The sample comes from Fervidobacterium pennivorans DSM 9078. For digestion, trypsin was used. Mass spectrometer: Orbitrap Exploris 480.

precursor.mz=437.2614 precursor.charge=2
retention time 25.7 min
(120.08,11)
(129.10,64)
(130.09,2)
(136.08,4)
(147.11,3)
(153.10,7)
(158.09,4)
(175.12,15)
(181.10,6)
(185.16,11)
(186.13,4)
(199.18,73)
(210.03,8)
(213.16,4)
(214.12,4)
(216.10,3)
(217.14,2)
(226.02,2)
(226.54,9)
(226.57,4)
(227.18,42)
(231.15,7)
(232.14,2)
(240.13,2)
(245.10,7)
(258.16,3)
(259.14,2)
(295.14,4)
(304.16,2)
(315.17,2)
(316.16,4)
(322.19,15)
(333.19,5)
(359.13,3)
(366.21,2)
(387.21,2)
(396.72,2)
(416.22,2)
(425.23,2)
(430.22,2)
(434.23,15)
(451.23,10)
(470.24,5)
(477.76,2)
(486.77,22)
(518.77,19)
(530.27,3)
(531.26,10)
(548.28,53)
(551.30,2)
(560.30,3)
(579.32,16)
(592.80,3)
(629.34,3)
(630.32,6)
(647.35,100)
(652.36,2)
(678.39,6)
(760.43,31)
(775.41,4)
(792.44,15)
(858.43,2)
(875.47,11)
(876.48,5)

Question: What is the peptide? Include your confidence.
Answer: ILVNTTGR, near certain

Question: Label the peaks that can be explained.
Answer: y1 175.12, y2 232.14, y3 333.19, y4 434.23, y5 548.28, y6 647.35, y7 760.43, b2 227.18, y1-NH3 158.09, y3-NH3 316.16, y4-H2O 416.22, y5-H2O 530.27, y5-NH3 531.26, y6-H2O 629.34, y6-NH3 630.32, y6-H2O^2+ 315.17, a2 199.18, internal-LV-CO 185.16, internal-VN-CO 186.13, internal-LV 213.16, internal-VN 214.12, internal-NT 216.10
Looks chimeric with: KFPM(ox)NVKEFR [z=3] - y2 322.19, y3 451.23, y4 579.32, y5 678.39, y6 792.44